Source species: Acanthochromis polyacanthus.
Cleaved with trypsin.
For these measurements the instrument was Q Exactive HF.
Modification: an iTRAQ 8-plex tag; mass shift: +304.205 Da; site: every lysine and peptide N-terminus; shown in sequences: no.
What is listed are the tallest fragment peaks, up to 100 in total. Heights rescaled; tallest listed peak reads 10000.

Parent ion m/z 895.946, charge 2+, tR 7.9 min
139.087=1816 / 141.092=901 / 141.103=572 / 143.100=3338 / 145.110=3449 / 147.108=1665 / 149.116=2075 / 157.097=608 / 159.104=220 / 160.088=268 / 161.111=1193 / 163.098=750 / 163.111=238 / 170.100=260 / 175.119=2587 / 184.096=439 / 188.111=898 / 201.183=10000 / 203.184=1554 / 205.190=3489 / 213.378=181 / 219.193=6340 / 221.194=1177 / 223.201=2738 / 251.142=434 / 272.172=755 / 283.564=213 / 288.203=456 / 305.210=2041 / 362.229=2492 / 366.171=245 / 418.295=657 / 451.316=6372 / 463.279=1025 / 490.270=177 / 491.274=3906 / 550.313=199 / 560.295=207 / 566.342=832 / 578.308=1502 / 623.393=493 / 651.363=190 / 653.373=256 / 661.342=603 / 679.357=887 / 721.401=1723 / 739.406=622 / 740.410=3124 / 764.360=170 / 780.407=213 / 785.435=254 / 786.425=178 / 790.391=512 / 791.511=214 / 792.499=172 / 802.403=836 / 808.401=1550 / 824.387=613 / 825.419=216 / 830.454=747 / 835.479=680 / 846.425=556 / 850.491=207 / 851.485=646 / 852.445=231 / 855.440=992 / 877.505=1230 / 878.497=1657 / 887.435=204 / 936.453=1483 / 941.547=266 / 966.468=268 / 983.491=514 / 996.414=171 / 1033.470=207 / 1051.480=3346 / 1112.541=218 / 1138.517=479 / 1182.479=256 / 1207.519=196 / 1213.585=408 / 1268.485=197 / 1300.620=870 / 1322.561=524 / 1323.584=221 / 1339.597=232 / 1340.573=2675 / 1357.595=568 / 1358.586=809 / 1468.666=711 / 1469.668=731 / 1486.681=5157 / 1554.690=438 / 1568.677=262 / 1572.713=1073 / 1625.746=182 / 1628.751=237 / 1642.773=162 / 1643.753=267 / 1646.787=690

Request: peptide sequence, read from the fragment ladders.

The precursor at m/z 895.946 with charge 2+ has a neutral mass of 1789.877 Da.

y ions: C-terminus first, starting mass water plus a proton (19.018):
y1 451.316: +432.298 = K(+304.21)
y2 566.342: +115.026 = D
y3 653.373: +87.031 = S
y4 740.410: +87.037 = S
y5 855.440: +115.030 = D
y6 983.491: +128.051 = Q
y7 1112.541: +129.050 = E
y8 1213.585: +101.044 = T
y9 1300.620: +87.035 = S
MH+ - last y ion: 490.26 = maybe W, or A + D, or E + G, after taking off the terminal +304.21; order not shown

We read the b series from the N-terminus, starting from a proton (1.007):
b1 362.229: +361.222 = G with the terminal +304.21
b2 491.274: +129.045 = E
b3 578.308: +87.034 = S
b4 679.357: +101.049 = T
b5 808.401: +129.044 = E
b6 936.453: +128.052 = Q
b7 1051.480: +115.027 = D
b8 1138.517: +87.037 = S
b10 1340.573: +202.056 = maybe D + S; order not shown
The whole peptide (MH+ - H2O) lies 432.30 above the last b ion, matching K(+304.21)

Matched to GESTEQDSSDK, 1789.879 Da calc.

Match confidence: firm, 99%
Peak identities: 305.21 = intact tag, 362.23 = b1, 451.32 = y1, 463.28 = a2, 491.27 = b2, 550.31 = a3, 560.30 = b3-18, 566.34 = y2, 578.31 = b3, 651.36 = a4, 653.37 = y3, 661.34 = b4-18, 679.36 = b4, 740.41 = y4, 780.41 = a5, 790.39 = b5-18, 808.40 = b5, 855.44 = y5, 887.44 = precursor-17^2, 936.45 = b6, 966.47 = y6-17, 983.49 = y6, 1033.47 = b7-18, 1051.48 = b7, 1112.54 = y7, 1138.52 = b8, 1207.52 = b9-18, 1213.59 = y8, 1300.62 = y9, 1322.56 = b10-18, 1340.57 = b10